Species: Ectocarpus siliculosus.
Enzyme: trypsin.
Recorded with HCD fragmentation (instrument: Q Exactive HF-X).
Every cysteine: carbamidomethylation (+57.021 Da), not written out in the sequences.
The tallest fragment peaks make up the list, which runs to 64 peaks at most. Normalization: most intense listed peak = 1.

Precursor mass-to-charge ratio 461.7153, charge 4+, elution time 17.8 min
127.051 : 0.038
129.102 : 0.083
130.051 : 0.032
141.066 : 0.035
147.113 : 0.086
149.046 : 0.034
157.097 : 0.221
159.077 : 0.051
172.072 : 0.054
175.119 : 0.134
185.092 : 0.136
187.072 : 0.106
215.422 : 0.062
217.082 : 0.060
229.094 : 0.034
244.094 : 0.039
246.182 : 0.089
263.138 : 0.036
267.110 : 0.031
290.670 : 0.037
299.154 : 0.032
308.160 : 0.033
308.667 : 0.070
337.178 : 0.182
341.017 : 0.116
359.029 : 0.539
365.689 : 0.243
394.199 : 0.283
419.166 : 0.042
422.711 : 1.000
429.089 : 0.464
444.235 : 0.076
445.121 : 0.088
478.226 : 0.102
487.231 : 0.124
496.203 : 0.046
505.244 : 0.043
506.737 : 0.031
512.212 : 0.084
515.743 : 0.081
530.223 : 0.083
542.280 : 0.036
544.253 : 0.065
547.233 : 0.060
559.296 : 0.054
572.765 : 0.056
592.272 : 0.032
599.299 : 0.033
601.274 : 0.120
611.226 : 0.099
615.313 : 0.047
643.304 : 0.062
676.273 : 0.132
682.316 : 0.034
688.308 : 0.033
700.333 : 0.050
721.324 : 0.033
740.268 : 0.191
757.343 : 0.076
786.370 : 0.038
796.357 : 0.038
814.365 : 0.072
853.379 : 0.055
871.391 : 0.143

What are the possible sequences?
EDREIGGGGEGGGGGGGGGRR
Confidence: 99%

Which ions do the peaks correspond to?
y1 +R at 175.12; y7^2+ at 308.67; y8^2+ +G at 337.18; y9^2+ +G at 365.69; y10^2+ +G at 394.20; y10^3+ at 263.14; y11^2+ +G at 422.71; y12^2+ +E at 487.23; y13^2+ +G at 515.74; y14^2+ +G at 544.25; y15^2+ +G at 572.77; y16^2+ +G at 601.27; b4 at 530.22; b5 +I at 643.30; b6 +G at 700.33; b7 +G at 757.34; b8 +G at 814.37; b9 +G at 871.39; y6-NH3 at 542.28; y7-NH3 at 599.30; y12-H2O^2+ at 478.23; y13-H2O^2+ at 506.74; y16-H2O^2+ at 592.27; b4-H2O at 512.21; b6-H2O at 682.32; b8-H2O at 796.36; b9-H2O at 853.38; a2 at 217.08; a5 at 615.31; a8 at 786.37; GE-CO internal at 159.08; GGG internal at 172.07; GE internal at 187.07; GGGG internal at 229.09; GGE internal at 244.09

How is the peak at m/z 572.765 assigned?
m/z 572.765 = y15^2+; the last 15 residues (GGGEGGGGGGGGGRR), charge 2+.

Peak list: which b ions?
b4, b5, b6, b7, b8 and b9.

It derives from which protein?
RRM domain-containing protein (Esi_0283_0009, D8LK87), residues 211 to 231.